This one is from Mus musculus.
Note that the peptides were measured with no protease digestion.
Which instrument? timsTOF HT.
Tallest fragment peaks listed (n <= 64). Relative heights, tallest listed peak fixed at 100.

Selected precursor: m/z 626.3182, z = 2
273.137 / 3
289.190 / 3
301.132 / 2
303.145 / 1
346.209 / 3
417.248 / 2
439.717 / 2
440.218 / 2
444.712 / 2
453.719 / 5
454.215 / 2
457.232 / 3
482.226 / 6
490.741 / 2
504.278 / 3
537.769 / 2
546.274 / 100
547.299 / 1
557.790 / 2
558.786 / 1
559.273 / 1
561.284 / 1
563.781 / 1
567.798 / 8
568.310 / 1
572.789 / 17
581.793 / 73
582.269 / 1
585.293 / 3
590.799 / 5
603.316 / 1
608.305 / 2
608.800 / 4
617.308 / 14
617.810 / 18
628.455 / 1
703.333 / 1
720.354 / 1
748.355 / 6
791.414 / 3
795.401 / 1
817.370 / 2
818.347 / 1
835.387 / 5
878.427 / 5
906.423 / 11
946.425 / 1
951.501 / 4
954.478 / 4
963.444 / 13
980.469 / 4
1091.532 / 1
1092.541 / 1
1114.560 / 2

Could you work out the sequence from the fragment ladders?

The uncharged mass of the precursor at m/z 626.3182 (2+) is 1250.622 Da.

y ladder (C-terminus first), start = water + proton (19.018):
y? 289.190: +270.172 = a gap that this step does not resolve
y? 346.209: +57.019 = G
y? 417.248: +71.039 = A
y? 504.278: +87.030 = S
y? 795.401: +291.123 = a gap that fits Q + Y (order open)
y? 951.501: +156.100 = R
y? 1114.560: +163.059 = Y
Going from the last y ion to the whole peptide (MH+): 137.07 = H

Series: b; read from: N-terminus; start: a proton (1.007):
b2 301.132: +300.125 = a gap that fits H + Y, or N + W (order open)
b3 457.232: +156.100 = R
b4 585.293: +128.061 = Q
b5 748.355: +163.062 = Y
b6 835.387: +87.032 = S
b7 906.423: +71.036 = A
b8 963.444: +57.021 = G
b9 1091.532: +128.088 = K
MH+ - H2O - last b ion: 142.09 = a mass that would fit A + A

What the steps support is HYRQYSAGK<gap 142.09>; they leave the rest open.

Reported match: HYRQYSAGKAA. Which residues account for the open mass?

142.09 = AA (calculated 142.074)
Peptide mass: 1250.616 Da (calculated).

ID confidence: 0.99
Matched peaks: 273.137: a2+; 289.190: y3+; 301.132: b2+; 346.209: y4+; 417.248: y5+; 444.712: b7-H2O++; 453.719: b7++; 457.232: b3+; 482.226: b8++; 504.278: y6+; 537.769: b9-NH3++; 546.274: b9++; 557.790: y10++; 572.789: b10-H2O++; 581.793: b10++; 585.293: b4+; 617.308: precursor-H2O++; 617.810: precursor-NH3++; 748.355: b5+; 795.401: y8+; 817.370: b6-H2O+; 835.387: b6+; 878.427: a7+; 906.423: b7+; 946.425: b8-NH3+; 951.501: y9+; 963.444: b8+; 1091.532: b9+; 1092.541: b9+ isotope; 1114.560: y10+